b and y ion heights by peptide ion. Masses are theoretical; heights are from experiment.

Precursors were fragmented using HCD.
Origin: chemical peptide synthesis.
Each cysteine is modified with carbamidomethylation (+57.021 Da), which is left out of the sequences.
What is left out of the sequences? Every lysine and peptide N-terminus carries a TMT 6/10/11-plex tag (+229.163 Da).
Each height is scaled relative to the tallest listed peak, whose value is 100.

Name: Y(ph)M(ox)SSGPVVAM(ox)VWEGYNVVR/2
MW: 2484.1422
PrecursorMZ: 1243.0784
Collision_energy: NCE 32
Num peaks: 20
175.12 69 y1
274.19 18 y2
373.26 19 y3
473.20 50 b1
487.30 15 y4
620.24 22 b2
650.36 13 y5
707.38 100 y6
794.30 18 b4
836.43 35 y7
851.32 20 b5
1022.51 54 y8
1047.44 31 b7
1121.57 34 y9
1146.51 33 b8
1217.55 30 b9
1268.61 14 y10
1339.65 32 y11
1438.71 14 y12
1691.86 9 y15

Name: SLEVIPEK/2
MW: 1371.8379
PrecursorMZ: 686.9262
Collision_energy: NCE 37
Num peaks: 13
317.20 20 b1
376.28 27 y1
430.29 11 b2
505.32 4 y2
559.33 57 b3
602.37 100 y3
658.40 62 b4
715.46 21 y4
771.48 44 b5
814.52 8 y5
943.57 5 y6
997.58 3 b7
1056.65 3 y7

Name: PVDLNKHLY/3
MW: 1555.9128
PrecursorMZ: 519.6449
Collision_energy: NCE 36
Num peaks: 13
182.08 3 y1
295.17 4 y2
426.29 6 b2
432.22 3 y3
508.81 2 y6^2
541.32 39 b3
563.36 100 b6^2
631.88 20 b7^2
654.40 10 b4
768.45 6 b5
789.48 1 y4
903.52 2 y5
1131.64 1 y7

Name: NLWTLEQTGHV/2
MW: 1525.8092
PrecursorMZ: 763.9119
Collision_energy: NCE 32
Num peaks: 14
255.15 100 y2
312.17 56 y3
344.21 26 b1
413.21 32 y4
457.30 36 b2
643.38 34 b3
670.32 10 y6
705.37 64 b10^2
744.42 60 b4
857.51 47 b5
986.55 72 b6
1114.61 29 b7
1215.66 31 b8
1272.68 53 b9